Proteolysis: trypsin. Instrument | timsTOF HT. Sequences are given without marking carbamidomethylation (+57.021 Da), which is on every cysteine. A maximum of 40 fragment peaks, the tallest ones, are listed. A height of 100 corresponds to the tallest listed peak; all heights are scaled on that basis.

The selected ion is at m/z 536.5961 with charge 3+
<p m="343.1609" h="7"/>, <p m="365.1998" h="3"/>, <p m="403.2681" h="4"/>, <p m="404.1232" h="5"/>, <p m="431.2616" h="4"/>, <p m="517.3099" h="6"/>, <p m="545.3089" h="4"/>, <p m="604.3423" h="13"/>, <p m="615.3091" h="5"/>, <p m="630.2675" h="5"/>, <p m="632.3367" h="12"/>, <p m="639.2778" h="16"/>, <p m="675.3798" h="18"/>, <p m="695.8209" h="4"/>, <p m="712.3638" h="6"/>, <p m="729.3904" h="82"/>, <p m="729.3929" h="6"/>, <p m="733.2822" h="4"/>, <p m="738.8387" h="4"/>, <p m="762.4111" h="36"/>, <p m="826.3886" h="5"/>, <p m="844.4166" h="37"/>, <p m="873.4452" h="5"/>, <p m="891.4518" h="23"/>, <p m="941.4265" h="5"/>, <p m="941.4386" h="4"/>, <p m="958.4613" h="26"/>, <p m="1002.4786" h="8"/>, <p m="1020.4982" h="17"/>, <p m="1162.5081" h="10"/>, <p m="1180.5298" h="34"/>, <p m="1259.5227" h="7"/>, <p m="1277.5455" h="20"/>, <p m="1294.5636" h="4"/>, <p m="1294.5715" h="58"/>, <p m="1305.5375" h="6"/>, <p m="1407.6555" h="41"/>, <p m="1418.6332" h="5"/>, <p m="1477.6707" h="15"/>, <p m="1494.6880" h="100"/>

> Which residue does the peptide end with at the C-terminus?
Lysine [K].

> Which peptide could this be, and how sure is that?
ISLNCEESASNKQK
Confidence: very high

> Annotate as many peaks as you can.
403.27 is y3, 404.12 is internal-NCE, 517.31 is y4, 604.34 is y5, 639.28 is y11-NH3++, 675.38 is y6, 695.82 is y12-NH3++, 738.84 is y13-H2O++, 762.41 is y7, 873.45 is y8-H2O, 891.45 is y8, 1002.48 is y9-H2O, 1020.50 is y9, 1162.51 is y10-H2O, 1180.53 is y10, 1277.55 is y11-NH3, 1294.57 is y11, 1407.66 is y12, 1477.67 is y13-NH3, 1494.69 is y13
Probable co-eluting peptide: INDPSNLNGK (2+, m/z 536.27): 343.16 is b3, 431.26 is y4, 545.31 is y5, 632.34 is y6, 729.39 is y7, 844.42 is y8, 958.46 is y9